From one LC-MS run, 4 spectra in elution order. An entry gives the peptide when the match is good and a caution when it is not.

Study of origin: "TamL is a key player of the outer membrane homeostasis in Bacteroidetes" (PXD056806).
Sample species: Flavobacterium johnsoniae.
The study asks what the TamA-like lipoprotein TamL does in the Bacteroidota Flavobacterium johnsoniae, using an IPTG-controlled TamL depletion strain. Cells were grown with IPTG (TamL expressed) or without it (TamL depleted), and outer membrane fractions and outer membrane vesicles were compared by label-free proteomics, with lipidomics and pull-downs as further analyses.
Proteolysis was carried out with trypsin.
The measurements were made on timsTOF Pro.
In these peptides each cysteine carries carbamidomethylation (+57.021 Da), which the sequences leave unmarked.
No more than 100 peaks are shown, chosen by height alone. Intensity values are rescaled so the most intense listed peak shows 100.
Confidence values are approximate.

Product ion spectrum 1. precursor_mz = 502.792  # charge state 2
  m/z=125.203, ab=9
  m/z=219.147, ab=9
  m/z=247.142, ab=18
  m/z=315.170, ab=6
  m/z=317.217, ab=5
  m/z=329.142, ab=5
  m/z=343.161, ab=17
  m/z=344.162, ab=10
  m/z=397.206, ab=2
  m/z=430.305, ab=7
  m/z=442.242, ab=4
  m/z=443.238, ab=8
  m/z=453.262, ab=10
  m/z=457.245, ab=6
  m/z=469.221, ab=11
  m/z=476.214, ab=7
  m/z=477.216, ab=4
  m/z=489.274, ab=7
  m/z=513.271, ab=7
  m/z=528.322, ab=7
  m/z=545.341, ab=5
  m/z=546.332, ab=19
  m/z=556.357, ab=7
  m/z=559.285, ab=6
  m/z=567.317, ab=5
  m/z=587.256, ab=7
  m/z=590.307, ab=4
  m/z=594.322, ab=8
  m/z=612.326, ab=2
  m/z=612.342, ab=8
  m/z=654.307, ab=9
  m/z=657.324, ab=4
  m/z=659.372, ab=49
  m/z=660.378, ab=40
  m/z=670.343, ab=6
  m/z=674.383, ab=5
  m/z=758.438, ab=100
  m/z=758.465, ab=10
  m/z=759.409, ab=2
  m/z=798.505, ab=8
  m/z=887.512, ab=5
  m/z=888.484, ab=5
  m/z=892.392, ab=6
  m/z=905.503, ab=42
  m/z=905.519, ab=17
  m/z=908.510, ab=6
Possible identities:
1) VFVNDILGK	99%
Molecular formula: C47H77N11O13
Calculated mass: 1003.5702 Da
Bond coverage: 5 of 8
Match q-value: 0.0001
Species: Flavobacterium johnsoniae
Explained peaks:
  317.217 y3
  430.305 y4
  659.372 y6
  758.438 y7
  905.503 y8
  453.262 y8++
  247.142 b2
  887.512 y8-H2O
  888.484 y8-NH3
  442.242 b4-H2O
  670.343 b6-H2O
  219.147 a2
  329.142 int(VND)
  343.161 int(NDI)
  476.214 int(FVND)
  477.216 int(FVND) M+1
  660.378 y6 M+1

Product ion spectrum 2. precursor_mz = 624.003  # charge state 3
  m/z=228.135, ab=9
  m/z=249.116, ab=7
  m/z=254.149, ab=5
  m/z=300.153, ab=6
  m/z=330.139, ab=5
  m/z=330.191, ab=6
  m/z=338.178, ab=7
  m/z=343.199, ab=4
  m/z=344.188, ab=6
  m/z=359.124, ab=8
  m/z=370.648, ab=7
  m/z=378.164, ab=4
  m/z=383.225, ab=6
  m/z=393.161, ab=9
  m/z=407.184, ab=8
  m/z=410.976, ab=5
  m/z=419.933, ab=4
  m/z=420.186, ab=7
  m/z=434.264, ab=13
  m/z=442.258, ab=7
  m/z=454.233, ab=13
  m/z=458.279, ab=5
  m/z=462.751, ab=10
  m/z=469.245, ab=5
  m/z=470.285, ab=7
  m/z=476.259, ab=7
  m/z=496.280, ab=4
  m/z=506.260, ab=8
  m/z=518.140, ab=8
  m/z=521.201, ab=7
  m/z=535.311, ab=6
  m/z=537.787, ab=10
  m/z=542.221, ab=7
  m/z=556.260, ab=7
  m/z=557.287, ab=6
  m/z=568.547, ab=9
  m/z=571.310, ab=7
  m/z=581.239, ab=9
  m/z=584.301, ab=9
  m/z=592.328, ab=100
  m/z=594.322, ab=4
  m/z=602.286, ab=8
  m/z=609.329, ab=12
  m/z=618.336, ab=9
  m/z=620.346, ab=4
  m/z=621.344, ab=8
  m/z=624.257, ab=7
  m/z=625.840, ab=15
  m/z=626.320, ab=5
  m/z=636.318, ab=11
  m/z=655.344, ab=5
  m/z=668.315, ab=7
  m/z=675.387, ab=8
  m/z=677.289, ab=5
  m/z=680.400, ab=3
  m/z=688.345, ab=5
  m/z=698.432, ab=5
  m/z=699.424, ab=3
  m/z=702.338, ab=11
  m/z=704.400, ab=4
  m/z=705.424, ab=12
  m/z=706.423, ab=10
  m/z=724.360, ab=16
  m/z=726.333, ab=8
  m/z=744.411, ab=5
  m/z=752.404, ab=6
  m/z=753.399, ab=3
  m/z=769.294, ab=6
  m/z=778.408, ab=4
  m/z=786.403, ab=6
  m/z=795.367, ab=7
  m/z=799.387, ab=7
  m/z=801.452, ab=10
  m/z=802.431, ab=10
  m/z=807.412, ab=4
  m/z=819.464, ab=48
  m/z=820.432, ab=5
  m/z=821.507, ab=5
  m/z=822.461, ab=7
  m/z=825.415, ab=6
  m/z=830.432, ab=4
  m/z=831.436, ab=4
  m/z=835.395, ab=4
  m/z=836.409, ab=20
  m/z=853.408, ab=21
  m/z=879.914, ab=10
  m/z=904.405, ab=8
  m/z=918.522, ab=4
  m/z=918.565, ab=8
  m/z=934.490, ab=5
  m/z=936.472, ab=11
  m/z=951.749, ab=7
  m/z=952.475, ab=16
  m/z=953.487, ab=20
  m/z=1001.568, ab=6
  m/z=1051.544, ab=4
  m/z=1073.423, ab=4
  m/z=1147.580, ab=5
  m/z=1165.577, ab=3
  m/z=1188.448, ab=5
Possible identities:
1) EAFKFTEVVNLGTTSVK	99%
Molecular formula: C85H136N20O27
Calculated mass: 1868.9884 Da
Bond coverage: 9 of 16
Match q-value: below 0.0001
Species: Flavobacterium johnsoniae
Explained peaks:
  434.264 y4
  535.311 y5
  592.328 y6
  705.424 y7
  819.464 y8
  918.522 y9
  476.259 b4
  724.360 b6
  853.408 b7
  952.475 b8
  1051.544 b9
  1165.577 b10
  801.452 y8-H2O
  802.431 y8-NH3
  330.139 b3-H2O
  835.395 b7-H2O
  1147.580 b10-H2O
  825.415 a7
  618.336 parent-NH3+++
  378.164 int(FTE)
  506.260 int(KFTE)
  706.423 y7 M+1

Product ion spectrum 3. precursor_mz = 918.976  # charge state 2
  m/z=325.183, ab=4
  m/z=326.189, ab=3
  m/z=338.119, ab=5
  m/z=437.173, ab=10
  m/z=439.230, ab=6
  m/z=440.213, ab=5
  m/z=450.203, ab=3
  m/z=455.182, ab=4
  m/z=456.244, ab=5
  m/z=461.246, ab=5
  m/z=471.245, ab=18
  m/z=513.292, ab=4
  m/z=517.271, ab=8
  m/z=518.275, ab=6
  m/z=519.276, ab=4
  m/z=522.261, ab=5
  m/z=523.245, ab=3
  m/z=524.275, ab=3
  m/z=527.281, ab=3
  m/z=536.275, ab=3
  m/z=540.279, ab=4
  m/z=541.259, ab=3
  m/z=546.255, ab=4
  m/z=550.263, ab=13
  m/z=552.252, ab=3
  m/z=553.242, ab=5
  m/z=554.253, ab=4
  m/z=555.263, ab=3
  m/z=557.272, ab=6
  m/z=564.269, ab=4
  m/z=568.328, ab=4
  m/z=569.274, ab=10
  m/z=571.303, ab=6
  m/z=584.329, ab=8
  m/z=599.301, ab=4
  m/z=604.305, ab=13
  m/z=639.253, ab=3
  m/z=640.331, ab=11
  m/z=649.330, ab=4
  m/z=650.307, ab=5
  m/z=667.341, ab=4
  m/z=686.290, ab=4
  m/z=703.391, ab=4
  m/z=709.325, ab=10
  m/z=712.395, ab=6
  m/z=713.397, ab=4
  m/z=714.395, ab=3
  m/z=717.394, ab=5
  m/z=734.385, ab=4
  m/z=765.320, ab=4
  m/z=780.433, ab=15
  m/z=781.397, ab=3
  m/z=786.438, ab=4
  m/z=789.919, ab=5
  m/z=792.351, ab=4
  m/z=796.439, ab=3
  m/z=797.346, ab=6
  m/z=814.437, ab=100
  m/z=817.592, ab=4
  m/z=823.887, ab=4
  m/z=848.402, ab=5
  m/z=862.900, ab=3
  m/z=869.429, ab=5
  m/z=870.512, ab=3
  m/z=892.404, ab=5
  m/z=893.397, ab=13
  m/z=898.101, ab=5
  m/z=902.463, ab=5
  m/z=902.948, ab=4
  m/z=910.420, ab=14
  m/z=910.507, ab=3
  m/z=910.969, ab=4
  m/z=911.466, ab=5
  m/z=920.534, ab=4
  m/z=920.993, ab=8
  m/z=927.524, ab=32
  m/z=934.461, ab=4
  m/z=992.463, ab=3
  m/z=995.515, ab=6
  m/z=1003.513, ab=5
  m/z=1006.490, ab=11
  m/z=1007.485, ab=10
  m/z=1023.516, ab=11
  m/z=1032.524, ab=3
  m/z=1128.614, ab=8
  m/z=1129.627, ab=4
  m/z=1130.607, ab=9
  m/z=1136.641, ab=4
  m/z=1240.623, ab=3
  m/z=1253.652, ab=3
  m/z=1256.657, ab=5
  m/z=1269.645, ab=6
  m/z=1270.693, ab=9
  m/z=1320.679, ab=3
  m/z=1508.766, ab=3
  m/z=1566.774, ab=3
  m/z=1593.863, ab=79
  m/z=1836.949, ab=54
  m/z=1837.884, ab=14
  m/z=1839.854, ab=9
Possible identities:
1) ENPNIDNIIPLSNEVR	99%
Molecular formula: C78H129N23O28
Calculated mass: 1835.9377 Da
Bond coverage: 8 of 15
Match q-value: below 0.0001
Species: Flavobacterium johnsoniae
Explained peaks:
  517.271 y4
  604.305 y5
  717.394 y6
  814.437 y7
  927.524 y8
  1593.863 y14
  455.182 b4
  797.346 b7
  910.420 b8
  1023.516 b9
  1320.679 b12
  796.439 y7-H2O
  910.507 y8-NH3
  1136.641 y10-H2O
  437.173 b4-H2O
  550.263 b5-H2O
  892.404 b8-H2O
  893.397 b8-NH3
  1006.490 b9-NH3
  995.515 a9
  1836.949 parent
  439.230 int(NPNI)
  440.213 int(PNID)
  456.244 int(IDNI)
  541.259 int(PLSNE)
  554.253 int(PNIDN)
  640.331 int(PLSNEV)
  667.341 int(PNIDNI)
  518.275 y4 M+1
  1007.485 b9-NH3 M+1

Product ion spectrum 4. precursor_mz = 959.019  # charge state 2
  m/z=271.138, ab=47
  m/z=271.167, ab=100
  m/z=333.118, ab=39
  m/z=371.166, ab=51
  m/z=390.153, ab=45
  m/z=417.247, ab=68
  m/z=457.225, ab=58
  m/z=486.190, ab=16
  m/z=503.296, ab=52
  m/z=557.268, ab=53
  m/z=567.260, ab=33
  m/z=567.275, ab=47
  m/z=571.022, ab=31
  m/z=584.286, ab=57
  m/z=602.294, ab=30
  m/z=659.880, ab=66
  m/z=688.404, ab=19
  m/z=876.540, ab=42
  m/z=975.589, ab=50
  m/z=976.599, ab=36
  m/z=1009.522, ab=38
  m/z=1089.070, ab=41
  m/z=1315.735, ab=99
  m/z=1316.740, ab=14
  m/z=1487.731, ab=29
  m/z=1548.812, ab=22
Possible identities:
1) GNMSIVPQDVILFGGTIR	60%
2) anything else	40%
Explained peaks:
  503.296 y5
  876.540 y8
  975.589 y9
  1315.735 y12
  602.294 b6
  584.286 b6-H2O
  976.599 y9 M+1
  1316.740 y12 M+1